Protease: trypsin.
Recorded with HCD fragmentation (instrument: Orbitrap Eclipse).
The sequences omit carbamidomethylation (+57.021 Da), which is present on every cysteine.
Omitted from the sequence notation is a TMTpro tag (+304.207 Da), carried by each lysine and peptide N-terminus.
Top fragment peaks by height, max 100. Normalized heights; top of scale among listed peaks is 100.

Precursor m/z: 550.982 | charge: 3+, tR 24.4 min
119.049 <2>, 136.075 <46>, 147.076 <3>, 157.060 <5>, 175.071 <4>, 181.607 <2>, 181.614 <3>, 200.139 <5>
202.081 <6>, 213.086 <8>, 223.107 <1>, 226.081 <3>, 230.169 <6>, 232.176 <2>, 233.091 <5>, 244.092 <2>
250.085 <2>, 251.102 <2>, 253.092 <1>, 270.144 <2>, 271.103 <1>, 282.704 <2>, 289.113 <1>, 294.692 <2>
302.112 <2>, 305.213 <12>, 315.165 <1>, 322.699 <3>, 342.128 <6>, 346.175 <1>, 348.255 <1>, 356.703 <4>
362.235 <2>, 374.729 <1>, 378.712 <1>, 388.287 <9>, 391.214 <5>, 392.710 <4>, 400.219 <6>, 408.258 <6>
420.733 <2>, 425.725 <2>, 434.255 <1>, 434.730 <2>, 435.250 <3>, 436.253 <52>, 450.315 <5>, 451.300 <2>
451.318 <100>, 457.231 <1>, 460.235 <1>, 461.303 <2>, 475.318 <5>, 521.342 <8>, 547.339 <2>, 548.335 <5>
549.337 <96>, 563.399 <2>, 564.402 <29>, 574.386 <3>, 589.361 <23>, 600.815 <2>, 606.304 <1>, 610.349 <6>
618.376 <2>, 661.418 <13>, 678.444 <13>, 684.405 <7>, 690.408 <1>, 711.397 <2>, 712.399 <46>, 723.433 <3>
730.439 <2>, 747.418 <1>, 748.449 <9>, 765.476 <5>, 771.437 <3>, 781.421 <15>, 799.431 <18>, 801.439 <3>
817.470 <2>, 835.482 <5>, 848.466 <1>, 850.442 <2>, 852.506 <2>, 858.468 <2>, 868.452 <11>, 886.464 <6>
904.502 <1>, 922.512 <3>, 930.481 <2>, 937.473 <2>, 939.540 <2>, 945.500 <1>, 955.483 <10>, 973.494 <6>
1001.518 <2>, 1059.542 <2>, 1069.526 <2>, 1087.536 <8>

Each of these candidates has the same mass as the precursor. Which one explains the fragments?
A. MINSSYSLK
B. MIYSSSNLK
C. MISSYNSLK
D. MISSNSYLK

Option B: MIYSSSNLK.

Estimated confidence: 0.99
Labelled peaks:
y1	451.318
b2	549.337
b1	436.253
b3	712.399
immonium Y	136.075
y2	564.402
b4	799.431
b4-H2O	781.421
y3	678.444
y3-NH3	661.418
cleaved tag	305.213
b5-H2O	868.452
b6-H2O	955.483
y4-NH3	748.449
b7	1087.536
a2	521.342
a3	684.405
int SN	202.081
b5	886.464
a1	408.258
b6	973.494
int SS-H2O	157.060
int YS-H2O	233.091
y4	765.476
y5-NH3	835.482
int SS	175.071
y6-NH3	922.512
a4	771.437
int SS-CO	147.076
b7-H2O	1069.526
int YS	251.102
y5	852.506
y6	939.540
a5	858.468
y2(2+)	282.704
a7	1059.542
int SSN	289.113
y4-NH3(2+)	374.729
int SSN-H2O	271.103
int YS-CO	223.107
a6	945.500
int SNL	315.165